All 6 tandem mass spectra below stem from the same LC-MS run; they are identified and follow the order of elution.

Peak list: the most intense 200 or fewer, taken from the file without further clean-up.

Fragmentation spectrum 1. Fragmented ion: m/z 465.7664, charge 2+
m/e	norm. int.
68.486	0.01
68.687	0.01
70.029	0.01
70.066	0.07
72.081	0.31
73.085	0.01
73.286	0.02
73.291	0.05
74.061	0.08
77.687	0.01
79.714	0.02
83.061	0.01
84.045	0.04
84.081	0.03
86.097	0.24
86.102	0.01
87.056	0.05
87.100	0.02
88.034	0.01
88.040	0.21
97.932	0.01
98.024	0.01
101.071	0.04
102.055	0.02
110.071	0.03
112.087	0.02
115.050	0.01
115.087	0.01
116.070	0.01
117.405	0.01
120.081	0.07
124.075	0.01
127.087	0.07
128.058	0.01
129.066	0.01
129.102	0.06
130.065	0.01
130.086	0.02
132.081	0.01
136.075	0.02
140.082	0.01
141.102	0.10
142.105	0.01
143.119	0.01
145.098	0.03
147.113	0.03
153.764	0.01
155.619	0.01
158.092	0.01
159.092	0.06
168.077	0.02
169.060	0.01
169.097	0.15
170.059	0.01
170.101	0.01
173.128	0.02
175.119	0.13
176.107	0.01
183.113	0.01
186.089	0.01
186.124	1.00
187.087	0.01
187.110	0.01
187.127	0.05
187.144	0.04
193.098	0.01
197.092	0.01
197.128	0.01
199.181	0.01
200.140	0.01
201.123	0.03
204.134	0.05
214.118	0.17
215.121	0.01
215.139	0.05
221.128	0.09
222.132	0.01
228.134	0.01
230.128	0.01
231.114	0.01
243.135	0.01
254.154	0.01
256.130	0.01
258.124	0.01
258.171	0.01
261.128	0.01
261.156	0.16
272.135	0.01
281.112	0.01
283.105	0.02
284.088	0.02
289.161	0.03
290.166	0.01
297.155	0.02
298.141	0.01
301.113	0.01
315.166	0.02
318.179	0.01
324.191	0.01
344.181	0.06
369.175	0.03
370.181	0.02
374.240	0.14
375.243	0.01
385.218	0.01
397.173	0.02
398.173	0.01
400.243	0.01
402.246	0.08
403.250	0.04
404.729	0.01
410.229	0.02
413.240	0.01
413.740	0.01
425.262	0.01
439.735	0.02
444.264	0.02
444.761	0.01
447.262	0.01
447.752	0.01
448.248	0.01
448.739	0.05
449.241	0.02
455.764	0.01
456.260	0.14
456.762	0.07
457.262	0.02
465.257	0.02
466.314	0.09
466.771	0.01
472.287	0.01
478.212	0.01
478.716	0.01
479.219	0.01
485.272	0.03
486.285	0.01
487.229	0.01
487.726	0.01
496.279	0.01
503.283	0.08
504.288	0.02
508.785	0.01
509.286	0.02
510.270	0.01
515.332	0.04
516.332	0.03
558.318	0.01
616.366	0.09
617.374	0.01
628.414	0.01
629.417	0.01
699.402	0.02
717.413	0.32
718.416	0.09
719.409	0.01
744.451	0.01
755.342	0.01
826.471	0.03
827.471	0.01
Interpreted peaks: a2 = 186.124; y7 = 717.413; Imm-V = 72.081; Imm-L/I = 86.097; b2 = 214.118; y3 = 261.156; y4 = 374.240; y7 isotope = 718.416; y6 = 616.366; Imm-T = 74.061; y5 = 503.283; y1-H2O = 129.102; TLE internal = 344.181; TL internal = 215.139; a2 isotope = 187.127; a1 = 87.056; y2 = 204.134; TL-CO internal = 187.144; Imm-E-H2O = 84.045; y5-H2O = 485.272; Imm-K-NH3 = 84.081; y1 = 147.113; VT internal = 201.123; Imm-L/I isotope = 87.100; VT-CO internal = 173.128; b3 = 315.166; b3-H2O = 297.155; Imm-E = 102.055; y1-NH3 = 130.086; y5 isotope = 504.288; y7-H2O = 699.402; b2-NH3 = 197.092; TL-H2O internal = 197.128; b2 isotope = 215.121; LE internal = 243.135; VT-H2O internal = 183.113; y6 isotope = 617.374; y4 isotope = 375.243; GG internal = 115.050; b3-NH3 = 298.141; y2-NH3 = 187.110; LELG internal = 413.240; LGG internal = 228.134; Imm-V isotope = 73.085
Call: NVTLELGGK (99%)
Molecular formula: C40H71N11O14
Likely co-fragmented peptide: QGDLLLNR [z=2] - y1 = 175.119; b2 = 186.089; y2 = 289.161; b3 = 301.113; y3 = 402.246; y4 = 515.332; y5 = 628.414

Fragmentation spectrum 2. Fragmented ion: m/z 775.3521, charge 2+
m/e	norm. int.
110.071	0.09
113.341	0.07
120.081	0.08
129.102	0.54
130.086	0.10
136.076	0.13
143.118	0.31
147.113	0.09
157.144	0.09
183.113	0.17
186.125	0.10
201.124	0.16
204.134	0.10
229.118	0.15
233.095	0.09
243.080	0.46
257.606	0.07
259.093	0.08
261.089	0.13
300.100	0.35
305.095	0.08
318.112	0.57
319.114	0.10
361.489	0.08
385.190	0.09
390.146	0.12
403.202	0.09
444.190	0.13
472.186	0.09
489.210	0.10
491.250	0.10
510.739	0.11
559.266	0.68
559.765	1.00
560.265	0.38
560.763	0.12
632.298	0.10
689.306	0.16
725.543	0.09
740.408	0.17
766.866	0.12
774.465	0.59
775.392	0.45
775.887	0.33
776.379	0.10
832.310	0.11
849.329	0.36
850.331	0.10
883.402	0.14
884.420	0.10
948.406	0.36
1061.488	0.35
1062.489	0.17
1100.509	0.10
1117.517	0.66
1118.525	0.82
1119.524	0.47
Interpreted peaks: y1-H2O = 129.102; y9 = 948.406; y8 = 849.329; y10 = 1061.488; y10 isotope = 1062.489; y7 = 689.306; b4 = 390.146; y8-NH3 = 832.310; b5 = 489.210; y2-H2O = 186.125; y2 = 204.134; y1-NH3 = 130.086; y8 isotope = 850.331; b5-NH3 = 472.186; y1 = 147.113
Call: SGMNVLVC[Carbamidomethyl]GPNGC[Carbamidomethyl]GK (99%)
Molecular formula: C61H104N20O21S3

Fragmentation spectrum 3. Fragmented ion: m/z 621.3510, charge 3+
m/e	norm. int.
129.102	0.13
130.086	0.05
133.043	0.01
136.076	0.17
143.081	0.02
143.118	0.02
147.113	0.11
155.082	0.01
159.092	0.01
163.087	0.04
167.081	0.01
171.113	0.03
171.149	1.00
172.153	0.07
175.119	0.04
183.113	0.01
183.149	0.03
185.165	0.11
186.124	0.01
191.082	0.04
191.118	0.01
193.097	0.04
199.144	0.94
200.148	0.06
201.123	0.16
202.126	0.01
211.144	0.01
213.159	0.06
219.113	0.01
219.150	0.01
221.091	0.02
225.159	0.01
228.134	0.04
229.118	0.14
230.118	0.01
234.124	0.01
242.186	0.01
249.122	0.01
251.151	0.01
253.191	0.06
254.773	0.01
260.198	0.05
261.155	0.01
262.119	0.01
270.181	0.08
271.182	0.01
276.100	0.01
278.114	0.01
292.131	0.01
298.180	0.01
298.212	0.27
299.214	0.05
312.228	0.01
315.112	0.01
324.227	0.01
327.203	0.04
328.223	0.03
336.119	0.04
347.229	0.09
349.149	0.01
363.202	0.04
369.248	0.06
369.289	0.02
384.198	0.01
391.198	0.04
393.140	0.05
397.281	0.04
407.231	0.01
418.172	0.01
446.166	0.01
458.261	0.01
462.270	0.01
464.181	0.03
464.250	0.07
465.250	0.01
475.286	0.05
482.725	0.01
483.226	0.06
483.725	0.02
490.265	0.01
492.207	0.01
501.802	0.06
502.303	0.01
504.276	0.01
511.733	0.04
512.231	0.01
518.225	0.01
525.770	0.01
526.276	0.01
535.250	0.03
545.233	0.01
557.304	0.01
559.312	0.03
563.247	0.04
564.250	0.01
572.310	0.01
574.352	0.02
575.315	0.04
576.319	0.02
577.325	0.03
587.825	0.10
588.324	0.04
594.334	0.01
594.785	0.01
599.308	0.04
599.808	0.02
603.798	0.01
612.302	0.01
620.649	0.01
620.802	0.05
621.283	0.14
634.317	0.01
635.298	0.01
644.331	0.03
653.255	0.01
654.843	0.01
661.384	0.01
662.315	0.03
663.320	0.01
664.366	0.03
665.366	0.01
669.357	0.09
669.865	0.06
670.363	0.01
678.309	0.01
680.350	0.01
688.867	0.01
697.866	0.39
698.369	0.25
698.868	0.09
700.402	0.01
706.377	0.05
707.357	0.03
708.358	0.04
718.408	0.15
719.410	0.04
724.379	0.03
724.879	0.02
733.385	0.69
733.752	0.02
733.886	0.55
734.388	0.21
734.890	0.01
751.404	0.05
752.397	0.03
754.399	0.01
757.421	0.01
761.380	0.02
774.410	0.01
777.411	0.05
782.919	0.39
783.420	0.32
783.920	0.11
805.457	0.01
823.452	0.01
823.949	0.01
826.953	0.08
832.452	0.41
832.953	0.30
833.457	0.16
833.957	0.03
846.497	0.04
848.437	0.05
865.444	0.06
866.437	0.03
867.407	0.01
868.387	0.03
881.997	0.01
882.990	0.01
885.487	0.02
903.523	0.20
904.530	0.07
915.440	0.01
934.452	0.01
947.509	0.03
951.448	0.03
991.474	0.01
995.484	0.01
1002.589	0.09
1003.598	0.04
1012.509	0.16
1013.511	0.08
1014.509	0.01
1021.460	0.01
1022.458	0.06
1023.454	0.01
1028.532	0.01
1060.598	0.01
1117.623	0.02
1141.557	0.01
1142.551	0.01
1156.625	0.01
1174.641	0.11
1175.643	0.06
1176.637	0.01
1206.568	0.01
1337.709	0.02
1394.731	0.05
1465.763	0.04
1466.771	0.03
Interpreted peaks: a2 = 171.149; b2 = 199.144; y15^2+ = 733.385; y15^2+ isotope = 733.886; y17^2+ = 832.452; y16^2+ = 782.919; y14^2+ = 697.866; y16^2+ isotope = 783.420; y17^2+ isotope = 832.953; b3 = 298.212; y14^2+ isotope = 698.369; y15^2+ 2nd isotope = 734.388; y9 = 903.523; Imm-Y = 136.076; y17^2+ 2nd isotope = 833.457; SL internal = 201.123; y7 = 718.408; y1-H2O = 129.102; y12 = 1174.641; y16^2+ 2nd isotope = 783.920; y1 = 147.113; y12^2+ = 587.825; y13^2+ = 669.357; y3 = 347.229; y10 = 1002.589; y14^2+ 2nd isotope = 698.868; VVA internal = 270.181; y9 isotope = 904.530; a2 isotope = 172.153; y10^2+ = 501.802; y12 isotope = 1175.643; VVVA internal = 369.248; b2 isotope = 200.148; y13^2+ isotope = 669.865; y1-NH3 = 130.086; y14 = 1394.731; y4 = 475.286; y2 = 260.198; b3 isotope = 299.214; GYGD internal = 393.140; b4 = 397.281; y7 isotope = 719.410; y15 = 1465.763; GY-CO internal = 193.097; y10 isotope = 1003.598; VQ internal = 228.134; VAGY internal = 391.198; YGD internal = 336.119; VVAG internal = 327.203; y18^3+ = 588.324; y8 = 846.497; y11^2+ = 559.312; VA internal = 171.113; y17^2+ 3rd isotope = 833.957; y15 isotope = 1466.771; y15-H2O^2+ = 724.379; y13 = 1337.709; VA-CO internal = 143.118; y11 = 1117.623; y5 = 574.352; GY internal = 221.091; y15-H2O^2+ isotope = 724.879; a4 = 369.289; y13^2+ 2nd isotope = 670.363; y17-H2O^2+ = 823.452; y12 2nd isotope = 1176.637; AGYG internal = 349.149; y17-H2O^2+ isotope = 823.949; SL-H2O internal = 183.113; y15^2+ 3rd isotope = 734.890; y6 = 661.384; y16-NH3^2+ = 774.410; y4-NH3 = 458.261; y14-H2O^2+ = 688.867; GK internal = 186.124; AGY internal = 292.131; y10^2+ isotope = 502.303; y7-H2O = 700.402; y12-H2O = 1156.625; VVA internal isotope = 271.182; GYG internal = 278.114; SL internal isotope = 202.126; y2-H2O = 242.186
Call: VVVVAGYGDVGKGSVQSLK (99%)
Molecular formula: C83H140N22O26

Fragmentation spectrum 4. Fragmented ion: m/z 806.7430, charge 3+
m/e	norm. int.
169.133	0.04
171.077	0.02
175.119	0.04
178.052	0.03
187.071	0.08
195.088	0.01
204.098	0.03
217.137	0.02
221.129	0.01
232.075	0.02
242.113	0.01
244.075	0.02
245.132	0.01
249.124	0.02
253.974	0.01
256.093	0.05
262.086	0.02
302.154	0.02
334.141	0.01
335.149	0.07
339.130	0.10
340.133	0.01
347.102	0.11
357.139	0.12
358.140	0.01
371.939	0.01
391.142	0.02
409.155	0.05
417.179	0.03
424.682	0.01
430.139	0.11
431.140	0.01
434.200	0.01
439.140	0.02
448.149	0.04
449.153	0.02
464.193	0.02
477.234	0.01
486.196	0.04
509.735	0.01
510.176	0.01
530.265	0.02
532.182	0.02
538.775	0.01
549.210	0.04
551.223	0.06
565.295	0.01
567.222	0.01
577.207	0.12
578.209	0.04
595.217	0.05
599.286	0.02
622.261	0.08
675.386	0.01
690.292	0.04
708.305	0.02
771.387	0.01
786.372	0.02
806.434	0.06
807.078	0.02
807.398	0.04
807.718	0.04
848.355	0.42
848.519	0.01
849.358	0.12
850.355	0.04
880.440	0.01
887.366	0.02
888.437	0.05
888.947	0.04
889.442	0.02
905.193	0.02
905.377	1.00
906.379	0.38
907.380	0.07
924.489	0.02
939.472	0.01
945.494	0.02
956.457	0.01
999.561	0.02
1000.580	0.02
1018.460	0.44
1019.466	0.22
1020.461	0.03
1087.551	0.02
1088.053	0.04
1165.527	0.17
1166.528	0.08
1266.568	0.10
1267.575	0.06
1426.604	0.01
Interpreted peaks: y16^2+ = 888.437; y20^2+ isotope = 1088.053; y1 = 175.119; y20^2+ = 1087.551; b3 = 302.154; a2 = 217.137; b5 = 530.265; y14^2+ = 771.387; b2 = 245.132; y9^2+ = 538.775; y8 = 939.472
Call: LMGLDLPHGGHLTHGFMSDVKR (90%)
Molecular formula: C106H168N32O29S2

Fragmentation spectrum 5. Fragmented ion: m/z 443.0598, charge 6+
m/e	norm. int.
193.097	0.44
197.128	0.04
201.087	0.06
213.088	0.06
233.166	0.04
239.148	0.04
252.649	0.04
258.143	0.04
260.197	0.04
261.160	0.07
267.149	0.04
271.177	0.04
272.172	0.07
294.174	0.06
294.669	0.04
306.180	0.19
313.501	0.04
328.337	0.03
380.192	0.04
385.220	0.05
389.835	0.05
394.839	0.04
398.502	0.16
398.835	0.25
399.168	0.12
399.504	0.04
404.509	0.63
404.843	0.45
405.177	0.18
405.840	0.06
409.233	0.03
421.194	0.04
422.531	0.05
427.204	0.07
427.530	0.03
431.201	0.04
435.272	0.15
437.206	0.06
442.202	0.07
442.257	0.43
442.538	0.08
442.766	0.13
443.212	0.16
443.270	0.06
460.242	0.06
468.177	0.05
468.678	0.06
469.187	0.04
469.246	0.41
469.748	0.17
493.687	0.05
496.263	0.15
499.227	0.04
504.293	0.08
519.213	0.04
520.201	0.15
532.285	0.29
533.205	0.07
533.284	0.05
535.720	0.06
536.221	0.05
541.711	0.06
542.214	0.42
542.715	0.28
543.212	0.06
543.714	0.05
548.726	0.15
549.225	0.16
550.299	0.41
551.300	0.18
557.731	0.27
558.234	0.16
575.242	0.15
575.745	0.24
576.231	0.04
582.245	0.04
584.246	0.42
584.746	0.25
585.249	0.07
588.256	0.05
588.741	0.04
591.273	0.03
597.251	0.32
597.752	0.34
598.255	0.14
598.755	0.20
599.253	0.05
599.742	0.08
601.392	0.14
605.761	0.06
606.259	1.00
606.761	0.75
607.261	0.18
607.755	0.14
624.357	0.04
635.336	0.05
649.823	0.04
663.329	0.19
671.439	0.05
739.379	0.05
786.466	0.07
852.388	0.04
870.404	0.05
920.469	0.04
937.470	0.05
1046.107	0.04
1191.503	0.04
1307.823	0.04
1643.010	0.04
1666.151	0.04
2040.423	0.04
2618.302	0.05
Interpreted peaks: y8^2+ = 469.246; b4 = 532.285; b5 = 663.329; y8^2+ isotope = 469.748; y4 = 496.263; a4 = 504.293; y2 = 272.172; y8-H2O^2+ = 460.242; b3 = 385.220; y6 = 739.379; a5 = 635.336; b4 isotope = 533.284; b2-NH3 = 239.148; y5 = 624.357; b6-NH3^2+ = 380.192; y8-NH3 = 920.469; y11^2+ = 649.823; y3 = 409.233
Call: VREFMLAEIEHFVDPTDKSHPR (90%)
Molecular formula: C118H181N33O35S

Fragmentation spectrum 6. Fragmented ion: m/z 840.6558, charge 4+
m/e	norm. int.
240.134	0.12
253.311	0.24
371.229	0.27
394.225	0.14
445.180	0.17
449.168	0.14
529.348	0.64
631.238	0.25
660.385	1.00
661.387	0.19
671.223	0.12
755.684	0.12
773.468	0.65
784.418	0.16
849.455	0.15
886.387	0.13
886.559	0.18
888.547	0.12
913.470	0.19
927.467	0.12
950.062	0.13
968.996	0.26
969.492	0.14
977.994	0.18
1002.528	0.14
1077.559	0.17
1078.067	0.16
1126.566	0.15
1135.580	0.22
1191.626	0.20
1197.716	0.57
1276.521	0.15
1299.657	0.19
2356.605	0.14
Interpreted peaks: y5 = 660.385; y6 = 773.468; y4 = 529.348; y16-NH3^2+ = 968.996; b6-H2O = 631.238; y20^2+ = 1191.626; y22^2+ = 1299.657; y15^2+ = 913.470; y5 isotope = 661.387; y7 = 886.559; b4-H2O = 445.180; y18^2+ = 1077.559; y13^2+ = 784.418; y18^2+ isotope = 1078.067; y19-NH3^2+ = 1126.566; y16-NH3^2+ isotope = 969.492; AFDD internal = 449.168
Call: EAFDDAISELDSLQEESYKDSTLIMQLLR (90%)
Molecular formula: C145H231N35O54S

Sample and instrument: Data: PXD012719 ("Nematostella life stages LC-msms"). Sample species: Nematostella vectensis. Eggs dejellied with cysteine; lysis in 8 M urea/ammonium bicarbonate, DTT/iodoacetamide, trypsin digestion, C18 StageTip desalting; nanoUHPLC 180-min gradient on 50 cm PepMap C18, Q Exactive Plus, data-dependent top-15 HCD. Enzyme used for proteolysis: trypsin. Fragmentation used: HCD.